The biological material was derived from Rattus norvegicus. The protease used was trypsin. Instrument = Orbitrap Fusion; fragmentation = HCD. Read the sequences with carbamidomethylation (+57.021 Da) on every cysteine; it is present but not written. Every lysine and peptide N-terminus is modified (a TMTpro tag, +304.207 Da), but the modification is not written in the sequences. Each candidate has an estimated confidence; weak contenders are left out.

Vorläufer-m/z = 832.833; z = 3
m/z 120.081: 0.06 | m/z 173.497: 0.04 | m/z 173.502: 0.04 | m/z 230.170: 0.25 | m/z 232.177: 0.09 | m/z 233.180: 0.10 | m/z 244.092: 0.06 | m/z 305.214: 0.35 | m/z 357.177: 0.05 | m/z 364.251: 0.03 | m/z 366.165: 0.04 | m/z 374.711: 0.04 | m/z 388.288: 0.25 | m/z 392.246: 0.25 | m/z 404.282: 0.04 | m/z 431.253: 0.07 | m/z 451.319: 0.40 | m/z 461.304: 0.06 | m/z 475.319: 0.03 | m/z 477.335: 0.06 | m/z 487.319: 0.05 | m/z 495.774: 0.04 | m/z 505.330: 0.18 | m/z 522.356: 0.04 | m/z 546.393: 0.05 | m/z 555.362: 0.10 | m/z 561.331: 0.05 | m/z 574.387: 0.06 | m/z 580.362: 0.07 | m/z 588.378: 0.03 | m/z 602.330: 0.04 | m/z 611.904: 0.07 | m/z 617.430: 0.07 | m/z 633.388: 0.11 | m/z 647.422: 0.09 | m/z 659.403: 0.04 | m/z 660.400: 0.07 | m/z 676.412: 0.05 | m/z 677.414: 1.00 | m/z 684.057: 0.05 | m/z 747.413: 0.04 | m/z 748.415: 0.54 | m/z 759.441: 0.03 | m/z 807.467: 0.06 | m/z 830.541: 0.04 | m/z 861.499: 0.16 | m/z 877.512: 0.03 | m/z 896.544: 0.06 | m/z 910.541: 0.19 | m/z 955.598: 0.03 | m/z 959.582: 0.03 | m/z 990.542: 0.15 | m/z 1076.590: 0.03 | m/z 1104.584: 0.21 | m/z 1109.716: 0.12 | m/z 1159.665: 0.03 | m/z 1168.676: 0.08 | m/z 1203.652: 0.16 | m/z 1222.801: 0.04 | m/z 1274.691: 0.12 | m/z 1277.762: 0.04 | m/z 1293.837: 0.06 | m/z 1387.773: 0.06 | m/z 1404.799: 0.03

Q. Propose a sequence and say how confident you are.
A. SIQDIENVALKPEK
Reliability: 99%

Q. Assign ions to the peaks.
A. int QD (244.09), whole tag (305.21), int IQD (357.18), a1 (364.25), b1 (392.25), y1 (451.32), a2 (477.34), b2-H2O (487.32), b2 (505.33), int LK (546.39), y4++ (555.36), y2 (580.36), y5++ (611.90), int ALK (617.43), b3 (633.39), y6++ (647.42), y3-H2O (659.40), y3 (677.41), b4 (748.42), b5 (861.50), b11++ (910.54), b6 (990.54), a7 (1076.59), b7 (1104.58), y4 (1109.72), b8 (1203.65), y5 (1222.80), b9 (1274.69), y6 (1293.84), b10 (1387.77)

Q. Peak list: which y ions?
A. y1, y2, y3, y4, y5 and y6.

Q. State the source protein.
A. Calcitonin gene-related peptide type 1 receptor (Calcrl, Q63118), residues 445 to 458.

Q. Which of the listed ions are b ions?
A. b1, b2, b3, b4, b5, b6, b7, b8, b9, b10 and b11.

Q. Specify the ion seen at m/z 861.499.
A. m/z 861.499: b5, the first 5 residues (SIQDI), charge 1+.